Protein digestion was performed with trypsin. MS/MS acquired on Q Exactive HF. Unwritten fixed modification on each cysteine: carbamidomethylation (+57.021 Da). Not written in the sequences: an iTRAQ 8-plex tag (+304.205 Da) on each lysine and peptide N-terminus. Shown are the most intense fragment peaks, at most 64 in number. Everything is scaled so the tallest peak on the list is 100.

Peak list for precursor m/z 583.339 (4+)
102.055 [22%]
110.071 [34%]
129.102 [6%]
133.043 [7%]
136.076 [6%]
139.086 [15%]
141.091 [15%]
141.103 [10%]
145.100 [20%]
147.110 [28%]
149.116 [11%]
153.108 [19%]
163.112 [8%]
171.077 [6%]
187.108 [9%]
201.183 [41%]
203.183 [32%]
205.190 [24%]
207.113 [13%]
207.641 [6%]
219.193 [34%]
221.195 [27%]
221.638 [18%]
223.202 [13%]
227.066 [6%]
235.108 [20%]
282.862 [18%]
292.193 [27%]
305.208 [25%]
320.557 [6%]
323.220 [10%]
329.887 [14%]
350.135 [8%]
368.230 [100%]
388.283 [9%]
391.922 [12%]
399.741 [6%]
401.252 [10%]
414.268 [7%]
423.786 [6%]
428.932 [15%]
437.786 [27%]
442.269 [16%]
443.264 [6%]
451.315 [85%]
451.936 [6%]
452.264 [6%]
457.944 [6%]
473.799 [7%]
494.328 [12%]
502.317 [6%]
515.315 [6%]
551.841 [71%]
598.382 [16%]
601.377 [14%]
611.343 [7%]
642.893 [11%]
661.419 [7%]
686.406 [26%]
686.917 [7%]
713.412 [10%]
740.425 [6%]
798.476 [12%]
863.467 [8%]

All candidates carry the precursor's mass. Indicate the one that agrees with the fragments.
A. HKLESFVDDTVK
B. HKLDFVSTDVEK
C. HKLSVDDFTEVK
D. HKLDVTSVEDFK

Option D. In terms of matched b and y ions, the counts are 7 for A, 9 for B, 8 for C and 13 for D.

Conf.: 99%
Explained peaks: 368.230 is b4^3, 451.315 is y1, 551.841 is b4^2, 110.071 is imm. H, 292.193 is b2^3, 437.786 is b2^2, 686.406 is b7-18^2, 305.208 is whole tag, 102.055 is imm. E, 221.638 is b1^2, 598.382 is y2, 442.269 is b1, 601.377 is b5^2, 329.887 is b3^3, 494.328 is b3^2, 642.893 is b6-18^2, 401.252 is b5^3, 713.412 is y3, 187.108 is int SV